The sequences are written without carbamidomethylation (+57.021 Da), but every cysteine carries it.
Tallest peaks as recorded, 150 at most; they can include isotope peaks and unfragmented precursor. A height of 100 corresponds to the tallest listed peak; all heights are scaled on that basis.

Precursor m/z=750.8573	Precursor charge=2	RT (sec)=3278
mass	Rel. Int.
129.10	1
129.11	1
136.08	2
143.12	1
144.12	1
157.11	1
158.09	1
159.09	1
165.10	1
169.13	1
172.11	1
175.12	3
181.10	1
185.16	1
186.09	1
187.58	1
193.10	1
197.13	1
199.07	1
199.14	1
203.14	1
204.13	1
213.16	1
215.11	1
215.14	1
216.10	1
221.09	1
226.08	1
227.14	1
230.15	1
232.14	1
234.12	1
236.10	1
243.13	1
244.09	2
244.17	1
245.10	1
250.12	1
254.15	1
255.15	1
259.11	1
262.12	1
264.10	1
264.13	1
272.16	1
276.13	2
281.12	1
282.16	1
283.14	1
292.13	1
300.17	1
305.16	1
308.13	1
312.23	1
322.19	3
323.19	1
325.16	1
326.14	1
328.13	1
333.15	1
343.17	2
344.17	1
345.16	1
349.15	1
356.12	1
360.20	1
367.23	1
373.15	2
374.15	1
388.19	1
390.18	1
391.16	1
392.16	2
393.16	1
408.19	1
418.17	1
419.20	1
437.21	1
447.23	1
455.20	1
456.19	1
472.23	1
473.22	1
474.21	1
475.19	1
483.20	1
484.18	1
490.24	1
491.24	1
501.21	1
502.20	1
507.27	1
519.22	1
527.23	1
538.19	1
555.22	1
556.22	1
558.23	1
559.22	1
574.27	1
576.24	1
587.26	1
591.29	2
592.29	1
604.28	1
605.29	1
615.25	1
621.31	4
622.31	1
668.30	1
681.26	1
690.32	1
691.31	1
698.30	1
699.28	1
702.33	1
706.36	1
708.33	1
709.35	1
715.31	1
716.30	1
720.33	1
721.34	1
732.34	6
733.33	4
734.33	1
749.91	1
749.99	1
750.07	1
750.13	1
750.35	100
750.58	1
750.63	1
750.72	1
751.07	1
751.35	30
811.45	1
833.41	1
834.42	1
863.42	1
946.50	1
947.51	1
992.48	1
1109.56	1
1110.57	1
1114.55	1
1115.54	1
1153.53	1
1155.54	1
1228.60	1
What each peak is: {"322.19": "y2", "175.12": "y1", "136.08": "imm Y", "392.16": "b3", "591.29": "y5", "555.22": "b4", "158.09": "y1-NH3", "264.10": "b2", "833.41": "y7", "720.33": "y6", "946.50": "y8", "1109.56": "y9", "592.29": "y5 isotope", "323.19": "y2 isotope", "157.11": "y1-H2O", "834.42": "y7 isotope", "556.22": "b4 isotope", "668.30": "b5", "393.16": "b3 isotope", "437.21": "y3", "374.15": "b3-H2O", "947.51": "y8 isotope", "129.11": "imm R", "236.10": "a2", "419.20": "y3-H2O", "574.27": "y5-NH3", "538.19": "b4-NH3", "305.16": "y2-NH3"}
ID: [+43.0058]-GYQYLLEPGDFR - 85%
PTMs: carbamylation on the N-terminus
Matched intensity: 10%
Protein: Beta-crystallin B1 (CRYBB1, P53674)
Residues: 203-214

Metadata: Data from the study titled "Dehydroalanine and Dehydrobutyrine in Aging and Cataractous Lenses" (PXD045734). Sample organism: Homo sapiens. The sample: material: lens fiber cells; extract: urea-insoluble fraction; lens region: outer nucleus. The enzyme used for digestion was trypsin. Instrument: Q Exactive, HCD.